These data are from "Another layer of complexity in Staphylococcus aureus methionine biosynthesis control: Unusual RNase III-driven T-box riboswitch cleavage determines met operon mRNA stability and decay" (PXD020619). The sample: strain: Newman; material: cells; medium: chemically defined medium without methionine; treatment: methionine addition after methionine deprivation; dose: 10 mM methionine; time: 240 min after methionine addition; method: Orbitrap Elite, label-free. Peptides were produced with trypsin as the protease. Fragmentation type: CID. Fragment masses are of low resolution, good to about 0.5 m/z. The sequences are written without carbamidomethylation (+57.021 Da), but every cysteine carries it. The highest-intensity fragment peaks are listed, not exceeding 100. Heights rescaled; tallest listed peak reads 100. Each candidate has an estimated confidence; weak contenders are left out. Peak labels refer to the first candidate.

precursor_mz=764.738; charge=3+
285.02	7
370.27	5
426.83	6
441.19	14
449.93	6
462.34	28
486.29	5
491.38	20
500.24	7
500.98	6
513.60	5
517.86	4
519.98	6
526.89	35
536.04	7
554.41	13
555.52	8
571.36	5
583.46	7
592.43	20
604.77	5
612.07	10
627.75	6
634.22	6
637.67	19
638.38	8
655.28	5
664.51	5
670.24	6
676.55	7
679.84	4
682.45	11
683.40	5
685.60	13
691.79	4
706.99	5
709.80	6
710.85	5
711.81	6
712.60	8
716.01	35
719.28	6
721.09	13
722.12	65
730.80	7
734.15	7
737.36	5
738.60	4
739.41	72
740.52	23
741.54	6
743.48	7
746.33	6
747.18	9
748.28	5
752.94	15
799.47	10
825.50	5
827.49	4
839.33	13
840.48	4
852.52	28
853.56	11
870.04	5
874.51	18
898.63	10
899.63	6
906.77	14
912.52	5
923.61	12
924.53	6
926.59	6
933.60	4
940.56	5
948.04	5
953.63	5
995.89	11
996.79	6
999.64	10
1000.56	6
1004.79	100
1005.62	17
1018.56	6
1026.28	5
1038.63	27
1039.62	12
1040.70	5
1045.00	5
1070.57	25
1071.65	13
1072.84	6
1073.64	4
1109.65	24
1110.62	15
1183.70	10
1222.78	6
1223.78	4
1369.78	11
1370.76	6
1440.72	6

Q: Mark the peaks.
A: b19²⁺ = 1004.79, y6 = 739.41, y20³⁺ = 722.12, b20³⁺ = 716.01, b10-H2O²⁺ = 526.89, y7 = 852.52, y8²⁺ = 462.34, y9 = 1038.63, b10 = 1070.57, y10 = 1109.65, y6 iso1 = 740.52, b11²⁺ = 592.43, y10 iso1 = 1110.62, y3 = 441.19, y4 = 554.41, b10 iso1 = 1071.65, b14²⁺ = 721.09, b13²⁺ = 685.60, y8 = 923.61, y9 iso1 = 1039.62, b13 = 1369.78, y7 iso1 = 853.56, y5 = 682.45, y11²⁺ = 612.07, b11 = 1183.70, b8 = 898.63, b7 = 799.47, b9 = 999.64, b13 iso1 = 1370.76, b9 iso1 = 1000.56, b18²⁺ = 926.59, b8 iso1 = 899.63, y11 = 1222.78, y8 iso1 = 924.53, b14 = 1440.72, b17²⁺ = 870.04, y5 iso1 = 683.40, b4 = 486.29, y11 iso1 = 1223.78

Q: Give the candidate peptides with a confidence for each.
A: ERLSPSEVTAIADALGQLRHE, 0.99

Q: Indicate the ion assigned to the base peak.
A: The ion b19²⁺ accounts for m/z 1004.79: the first 19 residues (ERLSPSEVTAIADALGQLR), charge 2+.

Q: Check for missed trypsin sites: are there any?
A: 2 missed: after R2 and R19.

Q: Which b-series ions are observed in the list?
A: b4, b7, b8, b9, b10, b11, b13, b14, b17, b18, b19 and b20.

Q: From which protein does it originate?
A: Uncharacterized protein (NWMN_1818, A0A0H3KDS2), residues 46 to 66.